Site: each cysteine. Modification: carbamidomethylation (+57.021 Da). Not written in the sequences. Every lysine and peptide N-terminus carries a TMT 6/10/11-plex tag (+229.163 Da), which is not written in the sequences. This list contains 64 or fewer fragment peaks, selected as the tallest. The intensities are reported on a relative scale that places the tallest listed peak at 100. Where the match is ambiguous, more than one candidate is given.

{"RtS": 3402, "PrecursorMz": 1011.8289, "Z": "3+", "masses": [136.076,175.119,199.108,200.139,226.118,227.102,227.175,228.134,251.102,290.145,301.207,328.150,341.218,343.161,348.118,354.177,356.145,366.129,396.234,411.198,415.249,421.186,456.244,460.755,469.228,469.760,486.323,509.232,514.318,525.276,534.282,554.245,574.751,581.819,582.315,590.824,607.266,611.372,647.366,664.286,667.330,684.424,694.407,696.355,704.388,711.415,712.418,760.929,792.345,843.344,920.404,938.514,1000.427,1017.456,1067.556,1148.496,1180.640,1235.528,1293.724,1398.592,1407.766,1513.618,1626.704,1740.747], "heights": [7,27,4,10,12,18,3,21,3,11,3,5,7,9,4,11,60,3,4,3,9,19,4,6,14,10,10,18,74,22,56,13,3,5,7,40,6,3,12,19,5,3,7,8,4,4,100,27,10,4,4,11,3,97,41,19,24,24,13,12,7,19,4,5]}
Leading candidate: ANVPTPEELLNIDYSMPQQGWMDR, probability 99%
Molecular formula: C130[13C]4H206N33[15N]O42S2
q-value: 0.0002
Measured neutral mass: 3032.465 Da
Residues the ladder does not order: P6-E7
Fragment annotation:
- 136.076: immonium Y
- 175.119: y_1
- 199.108: int PT
- 200.139: int LN-CO
- 226.118: int PQ
- 227.102: int PE
- 227.175: int LL
- 228.134: int LN
- 251.102: int YS
- 290.145: y_2
- 301.207: b_1
- 328.150: int TPE
- 341.218: int LLN
- 343.161: int NID
- 348.118: int DYS-H2O
- 354.177: int PQQ
- 356.145: int PEE
- 366.129: int DYS
- 411.198: int PQQG
- 415.249: b_2
- 421.186: y_3
- 456.244: int LNID
- 469.228: int PEEL
- 486.323: a_3
- 509.232: y_8++
- 514.318: b_3
- 554.245: int PTPEE
- 574.751: y_9++
- 582.315: int PEELL
- 607.266: y_4
- 611.372: b_4
- 664.286: y_5
- 667.330: int PTPEEL
- 684.424: a_5
- 694.407: b_5-H2O
- 696.355: int PEELLN
- 712.418: b_5
- 792.345: y_6
- 920.404: y_7
- 938.514: b_7
- 1000.427: y_8-NH3
- 1017.456: y_8
- 1067.556: b_8
- 1148.496: y_9
- 1180.640: b_9
- 1235.528: y_10
- 1293.724: b_10
- 1398.592: y_11
- 1407.766: b_11
- 1513.618: y_12
- 1626.704: y_13
- 1740.747: y_14

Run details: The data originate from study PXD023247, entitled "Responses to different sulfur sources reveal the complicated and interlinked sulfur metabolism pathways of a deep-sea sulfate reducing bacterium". Organism of origin: Oceanidesulfovibrio marinus. Sample conditions: run type: fraction series; strain: CS1; material: cells. Digested with trypsin. Fragmentation: HCD; instrument: Q Exactive Plus.